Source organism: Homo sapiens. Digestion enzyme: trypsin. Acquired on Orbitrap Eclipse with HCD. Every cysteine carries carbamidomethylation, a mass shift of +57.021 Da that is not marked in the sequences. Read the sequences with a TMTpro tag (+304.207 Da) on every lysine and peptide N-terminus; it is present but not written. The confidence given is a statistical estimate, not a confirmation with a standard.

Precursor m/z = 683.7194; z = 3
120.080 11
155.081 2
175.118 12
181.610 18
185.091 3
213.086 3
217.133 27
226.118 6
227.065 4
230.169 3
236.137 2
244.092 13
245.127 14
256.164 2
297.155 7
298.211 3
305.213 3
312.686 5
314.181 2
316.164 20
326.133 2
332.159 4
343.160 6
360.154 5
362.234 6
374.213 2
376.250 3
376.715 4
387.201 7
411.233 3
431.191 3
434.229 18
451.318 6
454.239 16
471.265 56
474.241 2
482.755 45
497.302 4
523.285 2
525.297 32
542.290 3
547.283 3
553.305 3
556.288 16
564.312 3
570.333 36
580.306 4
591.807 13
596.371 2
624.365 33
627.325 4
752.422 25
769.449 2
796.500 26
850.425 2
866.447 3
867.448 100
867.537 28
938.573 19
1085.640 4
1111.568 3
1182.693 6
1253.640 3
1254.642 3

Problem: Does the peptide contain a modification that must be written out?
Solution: Negative.

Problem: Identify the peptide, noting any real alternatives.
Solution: GYVQDPFAALLVPGAAR
Reliability: 0.99
Other possibilities: -

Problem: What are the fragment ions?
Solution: 120.080 is imm. F, 155.081 is internal-PG, 175.118 is y1, 185.091 is internal-DP-28, 213.086 is internal-DP, 217.133 is internal-PF-28, 226.118 is internal-PGA, 236.137 is y5^2, 244.092 is internal-QD, 245.127 is internal-PF, 256.164 is internal-AAL, 297.155 is internal-PGAA, 298.211 is internal-ALL, 305.213 is intact tag, 316.164 is internal-PFA, 343.160 is internal-VQD, 360.154 is internal-DPF, 362.234 is b1, 374.213 is y4, 387.201 is internal-PFAA, 431.191 is internal-DPFA, 454.239 is y5-17, 471.265 is y5, 497.302 is a2, 525.297 is b2, 553.305 is y6-17, 570.333 is y6, 596.371 is a3, 624.365 is b3, 752.422 is b4, 796.500 is y8, 850.425 is b5-17, 867.448 is b5, 867.537 is y9, 938.573 is y10, 1085.640 is y11, 1111.568 is b7, 1182.693 is y12, 1253.640 is b9, 1254.642 is b9 isotope

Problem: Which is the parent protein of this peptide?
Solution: tRNA wybutosine-synthesizing protein 4 (LCMT2, O60294), residues 31 to 47.

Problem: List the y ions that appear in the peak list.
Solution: y1, y4, y5, y6, y8, y9, y10, y11 and y12.